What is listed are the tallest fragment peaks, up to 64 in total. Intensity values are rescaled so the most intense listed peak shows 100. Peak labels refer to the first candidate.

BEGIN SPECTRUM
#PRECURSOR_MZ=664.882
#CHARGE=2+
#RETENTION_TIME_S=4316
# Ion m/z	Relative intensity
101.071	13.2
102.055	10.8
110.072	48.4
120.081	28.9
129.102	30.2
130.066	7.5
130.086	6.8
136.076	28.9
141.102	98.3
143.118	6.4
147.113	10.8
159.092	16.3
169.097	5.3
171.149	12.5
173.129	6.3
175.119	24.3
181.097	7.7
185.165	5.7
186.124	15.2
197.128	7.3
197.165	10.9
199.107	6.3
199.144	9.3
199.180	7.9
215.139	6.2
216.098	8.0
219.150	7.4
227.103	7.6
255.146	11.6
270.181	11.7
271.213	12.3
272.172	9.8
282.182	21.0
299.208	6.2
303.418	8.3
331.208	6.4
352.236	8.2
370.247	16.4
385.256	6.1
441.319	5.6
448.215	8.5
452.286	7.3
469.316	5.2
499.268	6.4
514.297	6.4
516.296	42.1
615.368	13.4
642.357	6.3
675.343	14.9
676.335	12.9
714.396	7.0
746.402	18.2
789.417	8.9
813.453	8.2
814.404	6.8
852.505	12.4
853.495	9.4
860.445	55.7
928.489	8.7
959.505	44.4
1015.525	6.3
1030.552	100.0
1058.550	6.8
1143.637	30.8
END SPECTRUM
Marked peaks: y1 = 175.119, y2 = 272.172, y4 = 516.296, y5 = 615.368, y6 = 746.402, y7 = 860.445, y8 = 959.505, y9 = 1030.552, y10 = 1143.637, b1 = 186.124, b2 = 299.208, b3 = 370.247, b4 = 469.316, b6 = 714.396, y2-NH3 = 255.146, y4-NH3 = 499.268, b2-NH3 = 282.182, b3-H2O = 352.236, b4-NH3 = 452.286, a2 = 271.213, a4 = 441.319, internal VP = 197.128, imm F = 120.081
Proposed sequence: [Carbamidomethyl]-KLAVNMVPFPR (more likely than not, 80%); K[Carbamidomethyl]LAVNMVPFPR (less likely, 10%)
Precursor neutral mass: 1327.749 Da

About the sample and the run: Sample source (organism): Homo sapiens. Sample conditions: material: cells; extract: anti-Flag immunoprecipitation. Proteins were cut into peptides with trypsin. Fragmentation was carried out by HCD, with Q Exactive HF as the instrument.